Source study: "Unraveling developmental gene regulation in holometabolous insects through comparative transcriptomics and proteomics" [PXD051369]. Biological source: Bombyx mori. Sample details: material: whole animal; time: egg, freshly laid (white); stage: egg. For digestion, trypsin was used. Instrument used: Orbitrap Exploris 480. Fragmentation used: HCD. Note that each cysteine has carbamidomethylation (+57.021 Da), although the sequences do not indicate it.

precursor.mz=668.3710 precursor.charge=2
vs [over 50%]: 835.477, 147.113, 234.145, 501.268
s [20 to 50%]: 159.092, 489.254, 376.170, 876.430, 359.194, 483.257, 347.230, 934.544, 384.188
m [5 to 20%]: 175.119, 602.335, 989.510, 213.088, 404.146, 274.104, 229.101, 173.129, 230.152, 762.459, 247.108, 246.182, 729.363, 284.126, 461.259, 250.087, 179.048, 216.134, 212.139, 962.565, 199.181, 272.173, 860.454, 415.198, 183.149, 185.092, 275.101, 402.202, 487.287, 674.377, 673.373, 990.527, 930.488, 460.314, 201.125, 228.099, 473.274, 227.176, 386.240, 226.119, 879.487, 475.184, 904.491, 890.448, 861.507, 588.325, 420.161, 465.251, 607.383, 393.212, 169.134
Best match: DGTKVPMFIISK (99%)
Modified residues: none | Elemental formula: C61H102N14O17S | Error: +0.5 ppm | Matched intensity: 61% | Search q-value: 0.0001
Ions assigned: {"147.113": "y1", "234.145": "y2", "347.230": "y3", "460.314": "y4", "607.383": "y5", "835.477": "y7", "934.544": "y8", "274.104": "b3", "402.202": "b4", "501.268": "b5", "729.363": "b7", "876.430": "b8", "989.510": "b9", "216.134": "y2-18", "384.188": "b4-18", "483.257": "b5-18", "473.274": "a5", "173.129": "internal IS-28", "199.181": "internal II-28", "201.125": "internal IS", "212.139": "internal TK-18", "227.176": "internal II", "229.101": "internal PM", "230.152": "internal TK", "376.170": "internal PMF", "386.240": "internal GTKV", "489.254": "internal PMFI", "602.335": "internal PMFII"}